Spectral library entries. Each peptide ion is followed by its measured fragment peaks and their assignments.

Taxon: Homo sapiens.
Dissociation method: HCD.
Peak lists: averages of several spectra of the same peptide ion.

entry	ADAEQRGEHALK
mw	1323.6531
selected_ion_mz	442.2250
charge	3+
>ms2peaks
141.066:100
569.801:71 <y10++>
129.102:69 <y1-H2O>
440.207:60
627.315:59 <y11++>
159.077:58 <a2>
404.689:55
147.113:53 <y1>
187.072:53 <b2>
497.721:45 <b9++>
462.202:43
260.197:30 <y2>
390.690:29
130.087:29 <y1-NH3>
469.762:27 <y8++>
110.072:26 <H immonium>
426.210:21
120.081:21
331.236:18 <y3>
483.724:17
448.203:17
115.087:17
618.309:14 <y11-H2O++>
786.335:14
534.282:13 <y9++>
175.120:12
496.750:12
468.294:12 <y4>
879.409:10
808.367:10
453.196:9
371.201:8
209.105:8 <internal HA>
353.145:8
994.435:8 <b9>
402.246:8
671.310:8 <b6>
360.165:8
242.186:8 <y2-H2O>
488.716:8 <b9-H2O++>
525.775:7 <y9-NH3++>
992.491:7
554.764:7
643.316:7 <a6>
157.134:7
560.797:6 <y10-H2O++>
258.109:6 <b3>
395.683:6
201.087:6 <internal AE>
461.246:6 <y8-NH3++>
101.072:6 <Q immonium>
530.303:5
288.204:5
851.408:5
369.171:5
233.164:5
304.648:5
923.402:5
505.753:5
525.282:5 <y9-H2O++>
122.081:5
316.116:5 <internal DAE>
453.691:5
340.168:5
102.055:5 <E immonium>
392.862:5
554.265:4
659.357:4
355.169:4
964.484:4
513.274:4
396.708:4
173.094:4 <internal AE-CO>
540.255:4
948.532:4
114.056:4
439.201:4
326.170:4
499.413:3
187.144:3
210.212:3
Est. probability: 0.99

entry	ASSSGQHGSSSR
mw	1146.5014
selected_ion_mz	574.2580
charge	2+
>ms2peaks
493.234:100 <y5>
630.292:72 <y6>
495.221:44 <y10++>
538.737:40 <y11++>
451.707:38 <y9++>
565.255:35 <prec-H2O++>
110.071:35 <H immonium>
315.651:34 <y6++>
815.370:34 <y8>
408.190:29 <y8++>
159.076:23 <b2>
129.102:23
902.409:21 <y9>
175.118:20 <y1>
486.219:19 <y10-H2O++>
228.097:18 <b3-H2O>
131.081:17 <a2>
371.167:16 <y7-NH3++>
104.071:15
436.216:14 <y4>
556.747:14
272.170:14
195.087:13 <internal HG>
529.731:12 <y11-H2O++>
84.081:12
349.182:12 <y3>
566.245:12
989.431:11 <y10>
655.280:10 <b7>
315.129:10 <b4-H2O>
758.354:10 <y7>
556.245:10
442.697:9 <y9-H2O++>
266.044:9
147.076:8
Est. probability: 0.99